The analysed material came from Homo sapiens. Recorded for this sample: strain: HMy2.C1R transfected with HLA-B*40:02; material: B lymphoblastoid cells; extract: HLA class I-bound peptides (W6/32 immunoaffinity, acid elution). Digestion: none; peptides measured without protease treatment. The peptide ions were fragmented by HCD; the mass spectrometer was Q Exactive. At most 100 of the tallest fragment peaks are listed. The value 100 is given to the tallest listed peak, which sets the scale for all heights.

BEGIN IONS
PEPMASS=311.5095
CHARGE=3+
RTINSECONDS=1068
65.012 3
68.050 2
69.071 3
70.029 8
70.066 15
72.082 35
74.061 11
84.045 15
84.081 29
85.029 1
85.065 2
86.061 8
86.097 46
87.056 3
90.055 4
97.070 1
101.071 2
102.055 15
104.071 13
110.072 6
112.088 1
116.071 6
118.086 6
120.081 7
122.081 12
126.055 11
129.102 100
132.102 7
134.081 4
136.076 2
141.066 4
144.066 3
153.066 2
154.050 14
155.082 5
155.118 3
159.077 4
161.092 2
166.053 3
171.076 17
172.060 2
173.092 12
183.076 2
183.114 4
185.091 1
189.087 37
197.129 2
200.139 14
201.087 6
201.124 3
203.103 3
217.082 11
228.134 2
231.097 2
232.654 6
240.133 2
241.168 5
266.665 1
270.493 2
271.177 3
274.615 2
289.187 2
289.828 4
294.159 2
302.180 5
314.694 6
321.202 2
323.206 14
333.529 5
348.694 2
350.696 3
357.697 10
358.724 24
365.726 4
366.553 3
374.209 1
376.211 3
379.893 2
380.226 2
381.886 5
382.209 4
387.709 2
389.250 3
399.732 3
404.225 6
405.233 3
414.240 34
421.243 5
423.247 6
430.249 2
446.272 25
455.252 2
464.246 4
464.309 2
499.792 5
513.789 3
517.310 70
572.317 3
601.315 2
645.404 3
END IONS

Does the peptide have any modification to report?
No modifications to list.

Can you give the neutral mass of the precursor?
931.507 Da. Working: subtract the proton mass 1.00728 from the m/z, then multiply by 3.

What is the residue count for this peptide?
Peptide length = 9 residues.

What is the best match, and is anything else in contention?
SEAKAGTRL
Estimated confidence: 99%

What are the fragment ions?
ion	m/z
imm T	74.061
imm E-H2O	84.045
imm K-NH3	84.081
imm L/I	86.097
imm E	102.055
imm R-NH3	112.088
y1	132.102
a2	189.087
b2	217.082
y2-NH3	271.177
y6-NH3++	314.694
y6++	323.206
y7++	358.724
y3	389.250
y8-H2O++	414.240
y8++	423.247
y4	446.272
y5	517.310
y6	645.404

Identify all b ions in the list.
b2.

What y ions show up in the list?
y1, y3, y4, y5, y6, y7 and y8.